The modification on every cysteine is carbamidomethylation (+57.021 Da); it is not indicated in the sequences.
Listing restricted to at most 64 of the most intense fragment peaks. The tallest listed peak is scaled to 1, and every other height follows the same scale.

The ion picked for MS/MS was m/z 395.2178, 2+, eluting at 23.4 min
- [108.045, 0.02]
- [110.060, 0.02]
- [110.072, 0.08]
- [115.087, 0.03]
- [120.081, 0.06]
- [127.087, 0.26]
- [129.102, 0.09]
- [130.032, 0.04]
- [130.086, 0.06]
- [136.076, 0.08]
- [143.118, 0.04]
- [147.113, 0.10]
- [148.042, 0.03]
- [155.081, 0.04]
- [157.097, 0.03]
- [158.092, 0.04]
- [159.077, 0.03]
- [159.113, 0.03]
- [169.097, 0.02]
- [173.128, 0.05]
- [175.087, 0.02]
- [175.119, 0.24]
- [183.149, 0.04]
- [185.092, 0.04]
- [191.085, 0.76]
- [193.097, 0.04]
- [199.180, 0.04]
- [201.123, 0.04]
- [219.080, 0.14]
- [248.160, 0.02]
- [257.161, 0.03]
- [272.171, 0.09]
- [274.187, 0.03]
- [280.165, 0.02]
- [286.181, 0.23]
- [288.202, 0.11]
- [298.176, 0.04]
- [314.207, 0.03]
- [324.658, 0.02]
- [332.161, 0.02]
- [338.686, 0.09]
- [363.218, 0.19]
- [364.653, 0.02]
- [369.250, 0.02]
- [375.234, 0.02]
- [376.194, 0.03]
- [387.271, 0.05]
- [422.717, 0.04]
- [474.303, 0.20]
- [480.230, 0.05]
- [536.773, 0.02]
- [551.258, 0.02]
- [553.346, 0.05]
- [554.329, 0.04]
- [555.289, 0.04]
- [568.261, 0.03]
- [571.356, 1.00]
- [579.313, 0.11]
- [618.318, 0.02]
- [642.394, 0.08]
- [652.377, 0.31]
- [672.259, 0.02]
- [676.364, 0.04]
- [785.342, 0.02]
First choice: M[Oxidation]APSLVR (prob. 0.99)
Mods: oxidation on M1
Molecular formula: C33H60N10O10S
Precursor error: -0.5 ppm
Backbone bonds with an ion: 6 of 6
Residues the ladder does not order: none
Peak labels: y5 (571.356) | a2 (191.085) | y1 (175.119) | y5++ (286.181) | y4 (474.303) | parent-CH4SO++ (363.218) | b2 (219.080) | y6 (642.394) | y3 (387.271) | SL-CO internal (173.128) | y5-H2O (553.346) | PSL internal (298.176) | y1-NH3 (158.092) | y5-NH3 (554.329) | PS internal (185.092) | b2-CH4SO (155.081) | SL internal (201.123) | y2-NH3 (257.161) | PS-CO internal (157.097) | y2 (274.187) | PSL-H2O internal (280.165) | AP internal (169.097)

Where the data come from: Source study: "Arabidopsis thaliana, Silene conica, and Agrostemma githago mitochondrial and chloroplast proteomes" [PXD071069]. The sample: organism: Arabidopsis thaliana; strain: Col-0; material: purified chloroplasts from rosette leaves; time: about 9 weeks after sowing; medium: potting mix, short day (10 h light); extract: PreOmics iST lysis, S-trap tryptic digest. For digestion, trypsin was used. Fragmentation was carried out by HCD, with Q Exactive HF as the instrument.